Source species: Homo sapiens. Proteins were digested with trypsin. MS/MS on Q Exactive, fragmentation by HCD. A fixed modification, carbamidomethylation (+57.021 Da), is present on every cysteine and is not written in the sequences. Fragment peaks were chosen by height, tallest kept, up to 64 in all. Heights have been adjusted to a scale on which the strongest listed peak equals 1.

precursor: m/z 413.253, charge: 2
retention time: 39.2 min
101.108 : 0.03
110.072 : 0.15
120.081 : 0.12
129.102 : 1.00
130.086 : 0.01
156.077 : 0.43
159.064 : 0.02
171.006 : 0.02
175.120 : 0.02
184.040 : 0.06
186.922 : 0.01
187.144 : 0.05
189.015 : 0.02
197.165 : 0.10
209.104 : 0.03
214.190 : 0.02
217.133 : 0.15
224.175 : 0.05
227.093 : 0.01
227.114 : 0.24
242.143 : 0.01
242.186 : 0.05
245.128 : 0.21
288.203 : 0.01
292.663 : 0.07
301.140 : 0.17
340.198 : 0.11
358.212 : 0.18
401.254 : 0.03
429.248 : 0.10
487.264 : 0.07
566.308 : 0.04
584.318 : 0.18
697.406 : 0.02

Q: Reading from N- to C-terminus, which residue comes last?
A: The residue is histidine (H).

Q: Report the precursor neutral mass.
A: Neutral mass = 2 × (m/z − 1.00728) = 824.491 Da.

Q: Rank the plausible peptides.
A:
#1 KLPFLAH: 99%

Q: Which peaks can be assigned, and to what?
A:
156.08: y1
227.11: y2
245.13: internal PF
358.21: internal LPF
584.32: y5
110.07: Imm-H
217.13: internal PF-CO
120.08: Imm-F
340.20: y3
429.25: internal PFLA
487.26: y4
292.66: y5^2+
224.18: b2-H2O
242.19: b2
209.10: y2-H2O
101.11: a1
697.41: y6
214.19: a2

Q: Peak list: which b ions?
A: b2.

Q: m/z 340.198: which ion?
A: The peak at m/z 340.198 is y3: the last 3 residues (LAH), charge 1+.

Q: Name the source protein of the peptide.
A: Pachytene checkpoint protein 2 homolog (TRIP13, Q15645), residues 390 to 396.